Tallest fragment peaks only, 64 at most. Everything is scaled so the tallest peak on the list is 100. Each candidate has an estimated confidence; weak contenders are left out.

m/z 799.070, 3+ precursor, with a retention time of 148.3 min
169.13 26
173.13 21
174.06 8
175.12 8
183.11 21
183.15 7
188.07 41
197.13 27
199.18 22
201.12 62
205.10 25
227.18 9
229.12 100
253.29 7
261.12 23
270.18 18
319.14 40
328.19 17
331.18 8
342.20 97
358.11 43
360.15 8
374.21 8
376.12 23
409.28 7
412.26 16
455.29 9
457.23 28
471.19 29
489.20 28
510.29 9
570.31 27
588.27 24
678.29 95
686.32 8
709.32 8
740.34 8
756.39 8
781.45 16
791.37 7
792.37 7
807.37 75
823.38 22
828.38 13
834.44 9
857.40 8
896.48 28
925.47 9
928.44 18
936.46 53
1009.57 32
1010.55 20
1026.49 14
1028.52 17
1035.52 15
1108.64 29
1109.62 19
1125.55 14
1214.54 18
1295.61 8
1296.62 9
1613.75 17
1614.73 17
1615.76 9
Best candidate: IDLLDLVPVTEQMHIPFDYH
Conf.: high
Modifications: none
Calculated mass: 2394.1930 Da
Protein's organism: Nematostella vectensis
Observed mass: 2394.188 Da
Peak annotations:
229.12	b2
342.20	b3
678.29	y5
807.37	y13 2+
201.12	a2
319.14	y2
457.23	int DLLD
570.31	b5
928.44	y7
328.19	int DLV
1613.75	y13
455.29	b4
686.32	int PVTEQM
709.32	y11 2+
360.15	int PFD
409.28	int LVPV
791.37	y6

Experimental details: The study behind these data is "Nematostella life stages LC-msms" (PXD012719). The sample was obtained from Nematostella vectensis. The digesting enzyme was trypsin. Acquisition: HCD on Q Exactive.